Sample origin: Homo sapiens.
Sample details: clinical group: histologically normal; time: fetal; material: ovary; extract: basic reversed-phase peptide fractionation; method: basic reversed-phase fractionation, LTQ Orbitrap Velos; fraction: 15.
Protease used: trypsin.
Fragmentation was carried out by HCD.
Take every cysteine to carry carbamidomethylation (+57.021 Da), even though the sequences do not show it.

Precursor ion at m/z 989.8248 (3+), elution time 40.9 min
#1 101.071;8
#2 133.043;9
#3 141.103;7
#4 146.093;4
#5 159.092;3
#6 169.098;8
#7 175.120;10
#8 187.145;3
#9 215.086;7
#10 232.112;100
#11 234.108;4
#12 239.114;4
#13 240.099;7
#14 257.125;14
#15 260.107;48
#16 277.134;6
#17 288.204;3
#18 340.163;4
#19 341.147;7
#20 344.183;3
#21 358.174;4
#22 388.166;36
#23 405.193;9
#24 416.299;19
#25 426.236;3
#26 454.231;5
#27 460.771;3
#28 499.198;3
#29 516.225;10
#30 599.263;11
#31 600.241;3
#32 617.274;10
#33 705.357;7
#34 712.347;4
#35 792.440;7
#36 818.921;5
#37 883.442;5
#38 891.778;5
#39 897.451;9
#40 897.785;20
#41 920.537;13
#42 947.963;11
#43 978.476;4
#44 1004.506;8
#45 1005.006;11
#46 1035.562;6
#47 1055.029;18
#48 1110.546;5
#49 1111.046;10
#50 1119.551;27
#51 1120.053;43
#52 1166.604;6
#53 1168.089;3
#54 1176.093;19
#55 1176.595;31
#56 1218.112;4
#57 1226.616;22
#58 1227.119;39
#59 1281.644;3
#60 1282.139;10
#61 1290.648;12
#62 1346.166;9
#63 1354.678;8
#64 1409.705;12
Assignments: 175.120 is y1 | 288.204 is y2 | 416.299 is y3 | 792.440 is y6 | 920.537 is y7 | 460.771 is y7^2+ | 1035.562 is y8 | 1166.604 is y9 | 1409.705 is y11 | 705.357 is y11^2+ | 818.921 is y13^2+ | 883.442 is y14^2+ | 947.963 is y15^2+ | 1004.506 is y16^2+ | 1055.029 is y17^2+ | 1119.551 is y18^2+ | 1176.093 is y19^2+ | 1226.616 is y20^2+ | 1290.648 is y21^2+ | 1354.678 is y22^2+ | 260.107 is b2 | 388.166 is b3 | 516.225 is b4 | 617.274 is b5 | 1110.546 is y18-18^2+ | 1111.046 is y18-17^2+ | 1218.112 is y20-17^2+ | 1281.644 is y21-18^2+ | 1282.139 is y21-17^2+ | 1346.166 is y22-17^2+ | 499.198 is b4-17 | 599.263 is b5-18 | 600.241 is b5-17 | 712.347 is b6-18 | 133.043 is a1 | 232.112 is a2 | 257.125 is QQ internal | 340.163 is QQT-18 internal | 344.183 is TIE internal | 358.174 is QQT internal | 101.071 is Q immonium | 159.092 is W immonium | 1005.006 is y16^2+ iso1 | 1120.053 is y18^2+ iso1 | 1176.595 is y19^2+ iso1 | 1227.119 is y20^2+ iso1
Hits: {"CVQQTIETIEENIGWMDKNFDKIR": "almost certain"}
Calculated monoisotopic mass: 2966.4266 Da; Mass error: +8.7 ppm; Share of listed intensity explained: 85%; Cleavages seen: 18 of 23; Protein: Endoplasmic reticulum aminopeptidase 1 (ERAP1, Q9NZ08); Position in protein: 907-930; Neutral mass: 2966.453 Da